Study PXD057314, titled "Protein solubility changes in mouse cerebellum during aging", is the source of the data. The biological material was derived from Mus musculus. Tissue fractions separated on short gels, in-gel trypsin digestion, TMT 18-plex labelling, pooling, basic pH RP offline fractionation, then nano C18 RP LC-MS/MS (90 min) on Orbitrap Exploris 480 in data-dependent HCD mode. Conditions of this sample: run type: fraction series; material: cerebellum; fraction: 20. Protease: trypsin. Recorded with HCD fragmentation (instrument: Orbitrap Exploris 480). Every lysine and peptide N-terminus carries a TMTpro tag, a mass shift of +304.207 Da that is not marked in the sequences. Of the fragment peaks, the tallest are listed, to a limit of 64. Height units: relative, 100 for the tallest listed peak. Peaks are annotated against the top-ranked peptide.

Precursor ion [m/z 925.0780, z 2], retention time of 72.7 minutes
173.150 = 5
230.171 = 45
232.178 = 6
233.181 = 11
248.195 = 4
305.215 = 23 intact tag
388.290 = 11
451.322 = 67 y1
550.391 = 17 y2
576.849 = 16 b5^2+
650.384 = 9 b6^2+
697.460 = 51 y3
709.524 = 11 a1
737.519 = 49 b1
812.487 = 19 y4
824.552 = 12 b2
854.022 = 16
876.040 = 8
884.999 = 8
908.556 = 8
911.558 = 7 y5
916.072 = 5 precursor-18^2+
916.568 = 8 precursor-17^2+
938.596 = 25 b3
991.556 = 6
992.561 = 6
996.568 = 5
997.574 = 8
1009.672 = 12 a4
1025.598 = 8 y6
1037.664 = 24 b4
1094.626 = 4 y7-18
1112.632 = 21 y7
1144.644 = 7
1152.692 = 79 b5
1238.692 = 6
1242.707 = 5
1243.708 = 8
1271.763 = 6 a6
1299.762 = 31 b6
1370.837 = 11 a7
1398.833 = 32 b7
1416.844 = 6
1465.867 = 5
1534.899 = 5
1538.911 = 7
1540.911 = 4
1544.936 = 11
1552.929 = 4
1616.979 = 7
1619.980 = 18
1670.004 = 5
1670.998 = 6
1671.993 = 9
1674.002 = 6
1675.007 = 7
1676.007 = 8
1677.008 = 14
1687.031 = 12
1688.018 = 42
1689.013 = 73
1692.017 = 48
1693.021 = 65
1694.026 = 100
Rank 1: KSNVDFVK
Certainty: almost certain
Modified residues: only the fixed ones
Elemental formula: C66[13C]21H144N14[15N]6O22
Monoisotopic mass: 1848.1291 Da
Share of listed intensity explained: 46%
Cleavages seen: 7 of 7
From protein: Heat shock 70 kDa protein 12A (Hspa12a, Q8K0U4)
Organism: Mus musculus
Observed mass: 1848.141 Da
Residues the ladder does not order: none